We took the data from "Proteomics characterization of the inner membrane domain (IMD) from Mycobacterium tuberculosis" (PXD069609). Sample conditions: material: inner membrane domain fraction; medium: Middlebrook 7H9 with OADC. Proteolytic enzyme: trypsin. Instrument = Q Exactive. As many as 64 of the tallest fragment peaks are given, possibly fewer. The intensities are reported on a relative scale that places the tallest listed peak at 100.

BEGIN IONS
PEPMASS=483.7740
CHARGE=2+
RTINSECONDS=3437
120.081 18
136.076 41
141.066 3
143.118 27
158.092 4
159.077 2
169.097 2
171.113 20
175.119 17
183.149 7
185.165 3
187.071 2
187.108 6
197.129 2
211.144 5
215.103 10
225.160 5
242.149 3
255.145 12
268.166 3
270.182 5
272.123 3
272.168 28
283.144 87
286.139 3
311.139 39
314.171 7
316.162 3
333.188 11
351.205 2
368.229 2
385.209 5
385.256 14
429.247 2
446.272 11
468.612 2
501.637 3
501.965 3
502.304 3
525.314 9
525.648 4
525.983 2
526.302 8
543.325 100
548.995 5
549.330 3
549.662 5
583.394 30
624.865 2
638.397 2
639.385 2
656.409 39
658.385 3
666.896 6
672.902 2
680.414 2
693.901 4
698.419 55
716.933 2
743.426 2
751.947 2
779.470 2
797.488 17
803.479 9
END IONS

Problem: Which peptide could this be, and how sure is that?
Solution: YFLPLGTR
Confidence in the match: 0.99

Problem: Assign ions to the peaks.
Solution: 120.081 = Imm-F, 136.076 = Imm-Y, 141.066 = internal GT-H2O, 158.092 = y1-NH3, 159.077 = internal GT, 175.119 = y1, 183.149 = internal LP-CO, 211.144 = internal LP, 268.166 = internal PLG, 272.168 = y5 2+, 283.144 = a2, 311.139 = b2, 316.162 = y3-NH3, 333.188 = y3, 429.247 = y4-NH3, 446.272 = y4, 525.314 = y5-H2O, 526.302 = y5-NH3, 543.325 = y5, 638.397 = y6-H2O, 639.385 = y6-NH3, 656.409 = y6, 803.479 = y7
Likely co-fragmented peptide: GLVDVVIPR, charge 2, m/z 484.30; its peaks: 171.113 = b2, 270.182 = b3, 385.209 = b4, 385.256 = y3, 583.394 = y5, 698.419 = y6, 797.488 = y7